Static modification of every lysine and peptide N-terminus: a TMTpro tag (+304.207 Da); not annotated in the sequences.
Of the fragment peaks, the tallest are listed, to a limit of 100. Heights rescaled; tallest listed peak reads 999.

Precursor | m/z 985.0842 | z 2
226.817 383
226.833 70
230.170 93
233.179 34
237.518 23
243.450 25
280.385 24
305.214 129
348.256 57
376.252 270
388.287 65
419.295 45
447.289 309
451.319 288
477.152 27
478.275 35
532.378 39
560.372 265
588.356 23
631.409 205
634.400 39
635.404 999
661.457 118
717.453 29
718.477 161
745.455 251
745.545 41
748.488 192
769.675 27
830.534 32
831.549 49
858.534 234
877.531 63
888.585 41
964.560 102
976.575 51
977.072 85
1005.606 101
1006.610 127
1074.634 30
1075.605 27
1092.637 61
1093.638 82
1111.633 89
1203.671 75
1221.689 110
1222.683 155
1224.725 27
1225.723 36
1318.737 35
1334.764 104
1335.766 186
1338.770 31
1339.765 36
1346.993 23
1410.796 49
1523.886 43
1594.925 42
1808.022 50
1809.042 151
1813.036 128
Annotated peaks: 635.404 [y3], 447.289 [b2], 451.319 [y1], 376.252 [b1], 560.372 [b3], 745.455 [b5], 858.534 [b6], 631.409 [b4], 748.488 [y4], 1222.683 [b9 isotope], 305.214 [cleaved tag], 1006.610 [b7 isotope], 1221.689 [b9], 1334.764 [b10], 964.560 [y6], 1005.606 [b7], 1111.633 [y7], 977.072 [precursor-NH3++ isotope], 1093.638 [b8 isotope], 1203.671 [b9-H2O], 877.531 [y5], 1092.637 [b8], 348.256 [a1], 976.575 [precursor-NH3++], 419.295 [a2], 532.378 [a3], 1225.723 [y8 isotope], 1339.765 [y9 isotope], 1338.770 [y9], 1074.634 [b8-H2O], 717.453 [a5], 1224.725 [y8], 1075.605 [b8-NH3]
Ranking:
1. AALANLFSELPSK (prob. 50%)
2. AALANIFSELPSK (prob. 50%)
Mass alone cannot separate the I and L versions.

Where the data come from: The protease here was trypsin. Data were collected on Orbitrap Fusion Lumos.